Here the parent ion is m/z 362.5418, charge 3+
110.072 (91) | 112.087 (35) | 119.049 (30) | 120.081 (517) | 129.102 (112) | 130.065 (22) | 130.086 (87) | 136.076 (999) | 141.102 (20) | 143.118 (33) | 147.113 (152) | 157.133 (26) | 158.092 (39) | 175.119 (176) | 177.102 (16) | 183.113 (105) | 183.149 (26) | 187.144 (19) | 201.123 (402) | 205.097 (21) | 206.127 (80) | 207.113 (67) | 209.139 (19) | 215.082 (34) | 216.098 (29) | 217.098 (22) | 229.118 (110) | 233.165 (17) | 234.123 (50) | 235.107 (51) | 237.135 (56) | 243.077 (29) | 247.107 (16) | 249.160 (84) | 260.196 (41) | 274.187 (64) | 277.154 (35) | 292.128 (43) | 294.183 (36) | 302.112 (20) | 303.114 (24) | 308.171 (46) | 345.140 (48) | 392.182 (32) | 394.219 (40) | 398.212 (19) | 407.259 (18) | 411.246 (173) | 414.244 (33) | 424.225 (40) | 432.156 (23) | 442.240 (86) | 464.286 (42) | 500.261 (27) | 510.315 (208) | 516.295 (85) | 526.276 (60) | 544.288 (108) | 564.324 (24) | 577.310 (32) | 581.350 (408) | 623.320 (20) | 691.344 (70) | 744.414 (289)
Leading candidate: LDLYAVHVR
Posterior probability: 0.99
Mods: none; Elemental formula: C50H80N14O13; Calculated mass: 1084.6029 Da; Intensity explained: 61%; Bonds covered: 7 of 8; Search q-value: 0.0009; Source protein: Unconventional myosin-IXa isoform X1 (LOC118274396, A0A9R0DC63); Protein positions: 1798-1806; Species: Spodoptera frugiperda
Fragment annotation:
- immonium H, 110.072
- immonium R-NH3, 112.087
- immonium Y, 136.076
- y1-NH3, 158.092
- y1, 175.119
- a2, 201.123
- y3++, 206.127
- internal-YA-CO, 207.113
- internal-VH-CO, 209.139
- b2, 229.118
- internal-YA, 235.107
- internal-VH, 237.135
- internal-LY-CO, 249.160
- y2, 274.187
- internal-LY, 277.154
- internal-AVH, 308.171
- internal-DLY, 392.182
- y3-NH3, 394.219
- y3, 411.246
- y4, 510.315
- y5-NH3, 564.324
- y5, 581.350
- y6, 744.414

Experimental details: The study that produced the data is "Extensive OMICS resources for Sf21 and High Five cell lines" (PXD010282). Species in the dataset: Spodoptera frugiperda and Trichoplusia ni. Experimental condition: strain: Sf21; material: cells; extract: tryptic peptides, high pH reversed-phase prefractionated; method: MaxQuant Andromeda peak list, HCD FTMS. Digestion enzyme: trypsin. Fragment m/z values are singly charged equivalents where a charge could be assigned, and as recorded otherwise.